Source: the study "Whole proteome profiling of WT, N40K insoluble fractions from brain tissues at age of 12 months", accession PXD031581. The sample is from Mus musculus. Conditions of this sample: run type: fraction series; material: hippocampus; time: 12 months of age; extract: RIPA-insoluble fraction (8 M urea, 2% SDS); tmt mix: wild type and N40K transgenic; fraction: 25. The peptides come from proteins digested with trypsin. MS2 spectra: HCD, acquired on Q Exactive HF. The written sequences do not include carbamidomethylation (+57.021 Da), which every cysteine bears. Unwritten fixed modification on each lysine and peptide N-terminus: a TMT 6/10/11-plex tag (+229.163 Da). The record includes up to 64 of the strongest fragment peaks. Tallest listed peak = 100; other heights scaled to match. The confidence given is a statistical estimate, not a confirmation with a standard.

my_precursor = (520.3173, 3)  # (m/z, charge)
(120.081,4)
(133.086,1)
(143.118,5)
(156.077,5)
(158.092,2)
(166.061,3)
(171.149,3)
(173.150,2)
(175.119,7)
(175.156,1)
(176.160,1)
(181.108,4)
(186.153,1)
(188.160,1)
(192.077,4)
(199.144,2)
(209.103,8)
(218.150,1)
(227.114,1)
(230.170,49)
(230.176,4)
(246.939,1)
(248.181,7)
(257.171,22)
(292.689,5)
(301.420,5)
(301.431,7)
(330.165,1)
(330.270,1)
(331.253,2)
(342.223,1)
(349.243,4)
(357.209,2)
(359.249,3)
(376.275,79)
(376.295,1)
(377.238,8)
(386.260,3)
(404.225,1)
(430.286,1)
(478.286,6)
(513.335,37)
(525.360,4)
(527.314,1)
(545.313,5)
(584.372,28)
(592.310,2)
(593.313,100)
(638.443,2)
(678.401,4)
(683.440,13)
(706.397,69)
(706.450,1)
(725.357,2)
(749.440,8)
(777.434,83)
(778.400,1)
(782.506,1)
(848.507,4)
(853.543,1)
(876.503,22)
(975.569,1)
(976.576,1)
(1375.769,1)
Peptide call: FTDLAVVAHK - 99%
Formula: C67[13C]8H121N15[15N]2O18
Calculated mass: 1557.9285 Da
Mass error: +1.0 ppm
Cleavages seen: 9 of 9
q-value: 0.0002
Organism: Mus musculus
Order not shown by the fragments: none
Fragment assignments: 376.28 y1, 513.34 y2, 257.17 y2++, 584.37 y3, 292.69 y3++, 683.44 y4, 342.22 y4++, 782.51 y5, 853.54 y6, 377.24 b1, 478.29 b2, 593.31 b3, 706.40 b4, 777.43 b5, 876.50 b6, 975.57 b7, 359.25 y1-NH3, 349.24 a1, 678.40 a4, 749.44 a5, 848.51 a6, 171.15 VV-CO internal, 181.11 AH-CO internal, 199.14 VV internal, 209.10 AH internal, 330.17 TDL internal, 120.08 immonium F, 230.17 whole tag, 976.58 b7 13C